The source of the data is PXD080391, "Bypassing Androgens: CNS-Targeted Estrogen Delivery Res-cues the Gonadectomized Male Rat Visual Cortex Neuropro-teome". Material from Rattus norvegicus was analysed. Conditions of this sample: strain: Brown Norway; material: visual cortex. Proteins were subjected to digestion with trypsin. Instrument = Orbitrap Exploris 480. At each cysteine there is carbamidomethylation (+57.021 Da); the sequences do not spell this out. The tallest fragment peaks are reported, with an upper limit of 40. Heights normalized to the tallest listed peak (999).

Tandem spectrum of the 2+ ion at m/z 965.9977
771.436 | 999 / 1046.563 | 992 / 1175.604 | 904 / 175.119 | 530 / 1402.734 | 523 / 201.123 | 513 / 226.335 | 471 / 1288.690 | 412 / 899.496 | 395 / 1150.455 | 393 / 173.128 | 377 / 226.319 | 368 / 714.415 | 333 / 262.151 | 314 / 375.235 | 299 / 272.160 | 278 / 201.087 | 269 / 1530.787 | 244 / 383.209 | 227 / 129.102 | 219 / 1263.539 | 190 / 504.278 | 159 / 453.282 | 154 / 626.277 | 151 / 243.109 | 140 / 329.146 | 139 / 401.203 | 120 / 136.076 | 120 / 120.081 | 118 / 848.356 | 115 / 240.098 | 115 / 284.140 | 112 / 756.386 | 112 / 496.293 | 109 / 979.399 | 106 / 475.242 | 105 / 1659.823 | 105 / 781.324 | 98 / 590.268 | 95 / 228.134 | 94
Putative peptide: SLAEQNLEFQGPLEISR [99%]
PTMs: none; Formula: C84H135N23O29; Monoisotopic mass: 1929.9796 Da; Explained intensity: 74%; Cleavages seen: 14 of 16; From protein: Vacuolar protein sorting 37C (Yeast) (Predicted) (Vps37c, M0R461); Measured neutral mass: 1929.981 Da
Peak assignments: 120.081: imm F; 173.128: a2; 175.119: y1; 201.087: internal-AE; 201.123: b2; 228.134: internal-NL; 243.109: internal-QN; 262.151: y2; 272.160: b3; 329.146: internal-AEQ; 375.235: y3; 401.203: b4; 504.278: y4; 626.277: b6-NH3; 714.415: y6; 756.386: b7; 771.436: y7; 899.496: y8; 1046.563: y9; 1175.604: y10; 1288.690: y11; 1402.734: y12; 1530.787: y13; 1659.823: y14